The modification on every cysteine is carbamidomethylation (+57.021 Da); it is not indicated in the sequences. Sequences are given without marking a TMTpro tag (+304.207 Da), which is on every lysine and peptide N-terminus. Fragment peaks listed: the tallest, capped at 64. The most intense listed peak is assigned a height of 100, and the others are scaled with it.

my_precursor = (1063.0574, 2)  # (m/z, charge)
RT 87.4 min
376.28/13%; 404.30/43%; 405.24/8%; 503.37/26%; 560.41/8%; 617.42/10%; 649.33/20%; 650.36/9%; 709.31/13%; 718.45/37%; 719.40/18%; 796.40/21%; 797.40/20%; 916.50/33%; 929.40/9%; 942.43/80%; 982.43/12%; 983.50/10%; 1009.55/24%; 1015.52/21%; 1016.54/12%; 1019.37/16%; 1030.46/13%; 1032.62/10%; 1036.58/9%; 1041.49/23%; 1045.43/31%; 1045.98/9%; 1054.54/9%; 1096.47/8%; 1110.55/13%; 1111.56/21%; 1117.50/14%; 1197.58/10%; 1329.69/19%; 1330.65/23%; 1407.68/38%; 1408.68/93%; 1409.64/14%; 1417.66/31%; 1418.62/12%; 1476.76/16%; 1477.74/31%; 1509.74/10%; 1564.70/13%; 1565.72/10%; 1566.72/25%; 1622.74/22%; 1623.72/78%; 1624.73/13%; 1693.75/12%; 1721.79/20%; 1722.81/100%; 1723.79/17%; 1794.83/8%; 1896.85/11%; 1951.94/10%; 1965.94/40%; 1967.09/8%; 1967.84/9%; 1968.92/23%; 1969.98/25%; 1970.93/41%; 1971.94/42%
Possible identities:
- VVGGTPAEQGEFPFMVR (confidence 99%)
Modified residues: only the fixed ones
Formula: C90[13C]7H150N22[15N]2O27S
Share of listed intensity explained: 27%
Bonds covered: 10 of 16
Taxon: Streptomyces formicae
Measured neutral mass: 2124.100 Da
Order taken from the database: P6-E8, G10-E11, P13-F14, M15-R17
Matched peaks:
376.28/13% "a1"; 404.30/43% "b1"; 405.24/8% "y3"; 503.37/26% "b2"; 560.41/8% "b3"; 617.42/10% "b4"; 649.33/20% "y5"; 650.36/9% "y5 iso1"; 709.31/13% "none"; 718.45/37% "b5"; 719.40/18% "b5 iso1"; 796.40/21% "y6"; 797.40/20% "none"; 916.50/33% "none"; 929.40/9% "none"; 942.43/80% "none"; 982.43/12% "y8"; 983.50/10% "none"; 1009.55/24% "none"; 1015.52/21% "b8"; 1016.54/12% "b8 iso1"; 1019.37/16% "none"; 1030.46/13% "none"; 1032.62/10% "none"; 1036.58/9% "none"; 1041.49/23% "none"; 1045.43/31% "none"; 1045.98/9% "none"; 1054.54/9% "none"; 1096.47/8% "none"; 1110.55/13% "y9"; 1111.56/21% "none"; 1117.50/14% "none"; 1197.58/10% "none"; 1329.69/19% "b11"; 1330.65/23% "none"; 1407.68/38% "y12"; 1408.68/93% "none"; 1409.64/14% "none"; 1417.66/31% "none"; 1418.62/12% "none"; 1476.76/16% "b12"; 1477.74/31% "none"; 1509.74/10% "none"; 1564.70/13% "none"; 1565.72/10% "y14"; 1566.72/25% "none"; 1622.74/22% "y15"; 1623.72/78% "none"; 1624.73/13% "none"; 1693.75/12% "none"; 1721.79/20% "y16"; 1722.81/100% "none"; 1723.79/17% "none"; 1794.83/8% "none"; 1896.85/11% "none"; 1951.94/10% "none"; 1965.94/40% "none"; 1967.09/8% "none"; 1967.84/9% "none"; 1968.92/23% "none"; 1969.98/25% "none"; 1970.93/41% "none"; 1971.94/42% "none"

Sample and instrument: Species of origin: Streptomyces formicae. Experimental condition: material: whole-cell biomass; medium: SFM agar; time: 5 days growth. Enzyme used for proteolysis: trypsin. How were the spectra acquired? On Orbitrap Eclipse, using CID. MS2 resolution: low (0.5 m/z tolerance).